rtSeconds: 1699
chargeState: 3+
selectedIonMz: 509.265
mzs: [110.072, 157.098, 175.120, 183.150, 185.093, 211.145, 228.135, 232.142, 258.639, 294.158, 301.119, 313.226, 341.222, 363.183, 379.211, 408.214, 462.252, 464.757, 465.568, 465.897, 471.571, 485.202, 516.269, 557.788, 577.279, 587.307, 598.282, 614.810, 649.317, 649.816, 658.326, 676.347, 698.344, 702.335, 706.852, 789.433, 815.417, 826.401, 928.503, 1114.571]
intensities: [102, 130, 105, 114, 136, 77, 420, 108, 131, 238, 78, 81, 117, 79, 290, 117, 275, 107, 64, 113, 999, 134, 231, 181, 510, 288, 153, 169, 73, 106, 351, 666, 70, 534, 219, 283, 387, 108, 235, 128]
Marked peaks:
- y1, 175.120
- y2, 232.142
- y3, 379.211
- y4, 516.269
- y4 2+, 258.639
- y5, 587.307
- y5 2+, 294.158
- y6, 702.335
- y7, 815.417
- y7 2+, 408.214
- y8, 928.503
- y8 2+, 464.757
- y10, 1114.571
- y10 2+, 557.788
- y11 2+, 614.810
- y12 2+, 658.326
- y13 2+, 706.852
- y13 3+, 471.571
- b2, 211.145
- b6, 598.282
- y12-H2O 2+, 649.317
- y12-NH3 2+, 649.816
- y13-NH3 2+, 698.344
- a2, 183.150
- int. PS-CO, 157.098
- int. PS, 185.093
- int. PSNGE, 485.202
- imm(H), 110.072
Best candidate: IPSNGELLDAHFGR
Chance of being right: 0.99
Modifications: none
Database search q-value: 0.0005
Neutral mass: 1524.773 Da

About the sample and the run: The sample is from Acididesulfobacillus acetoxydans. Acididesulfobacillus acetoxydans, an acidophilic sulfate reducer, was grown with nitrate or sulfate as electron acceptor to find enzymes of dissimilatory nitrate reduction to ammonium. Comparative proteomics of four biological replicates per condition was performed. Conditions of this sample: strain: DSM 29876; material: cells; medium: anoxic basal medium with glycerol and yeast extract; time: mid-exponential phase; treatment: nitrate as electron acceptor (20 mM nitrate). Protease for the digest: trypsin. Acquisition: HCD on Orbitrap Exploris 480.